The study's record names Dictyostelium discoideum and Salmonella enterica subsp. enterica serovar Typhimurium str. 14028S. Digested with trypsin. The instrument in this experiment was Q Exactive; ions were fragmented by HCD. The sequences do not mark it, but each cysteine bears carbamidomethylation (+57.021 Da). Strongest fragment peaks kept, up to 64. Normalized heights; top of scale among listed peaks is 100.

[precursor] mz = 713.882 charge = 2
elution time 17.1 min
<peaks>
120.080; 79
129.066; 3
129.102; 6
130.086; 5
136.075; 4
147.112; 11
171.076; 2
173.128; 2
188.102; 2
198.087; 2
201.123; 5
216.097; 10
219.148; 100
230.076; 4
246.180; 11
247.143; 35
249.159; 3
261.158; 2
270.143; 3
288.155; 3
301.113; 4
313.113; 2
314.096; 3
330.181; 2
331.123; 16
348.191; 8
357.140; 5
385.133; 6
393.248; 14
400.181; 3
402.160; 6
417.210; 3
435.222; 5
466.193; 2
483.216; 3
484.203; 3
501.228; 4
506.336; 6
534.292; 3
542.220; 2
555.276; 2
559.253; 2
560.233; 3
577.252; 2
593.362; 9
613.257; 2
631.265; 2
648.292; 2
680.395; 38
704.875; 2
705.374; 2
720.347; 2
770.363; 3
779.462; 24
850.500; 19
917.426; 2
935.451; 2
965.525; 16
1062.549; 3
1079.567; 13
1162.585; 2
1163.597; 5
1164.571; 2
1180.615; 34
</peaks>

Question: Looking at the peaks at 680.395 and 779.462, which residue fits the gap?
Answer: The gap amounts to 99.067; the matching residue is valine (V) at residue mass 99.068.

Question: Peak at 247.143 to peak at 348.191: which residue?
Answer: Difference 101.048, in line with threonine (T) (residue mass 101.048).

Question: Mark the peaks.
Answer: {"y1 +K": 147.112, "y2 +V": 246.180, "y3 +F": 393.248, "y4 +L": 506.336, "y5 +S": 593.362, "y6 +S": 680.395, "y7 +V": 779.462, "y8 +A": 850.500, "y9 +D": 965.525, "y10 +N": 1079.567, "y11 +T": 1180.615, "b2 +FV": 247.143, "b3 +T": 348.191, "b6 +NDA": 648.292, "y1-H2O": 129.102, "y1-NH3": 130.086, "y10-NH3": 1062.549, "y11-NH3": 1163.597, "b3-H2O": 330.181, "b5-H2O": 559.253, "b5-NH3": 560.233, "b6-NH3": 631.265, "a2": 219.148, "precursor-H2O++": 704.875, "int(VT-CO)": 173.128, "int(TN-CO)": 188.102, "int(TN-H2O)": 198.087, "int(VT)": 201.123, "int(TN)": 216.097, "int(ND)": 230.076, "int(LF)": 261.158, "int(SSL-H2O)": 270.143, "int(SSL)": 288.155, "int(NDA)": 301.113, "int(TND-H2O)": 313.113, "int(TND)": 331.123, "int(NDAV)": 400.181, "int(TNDA)": 402.160, "int(SSLF)": 435.222, "F immonium": 120.080, "precursor-H2O++ 13C": 705.374}

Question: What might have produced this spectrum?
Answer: FVTNDAVSSLFVK - 0.99

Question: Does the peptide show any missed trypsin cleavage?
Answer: Zero missed sites.

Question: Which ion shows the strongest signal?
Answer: m/z: 219.148 | Ion: a2 | Description: the first 2 residues (FV), charge 1+, minus CO

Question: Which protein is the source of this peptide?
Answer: phosphoenolpyruvate carboxykinase (ATP) (DDB_G0290857, Q54FH4, Dictyostelium discoideum), residues 187 to 199.

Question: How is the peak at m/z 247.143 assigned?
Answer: mz=247.143; ion=b2; description=the first 2 residues (FV), charge 1+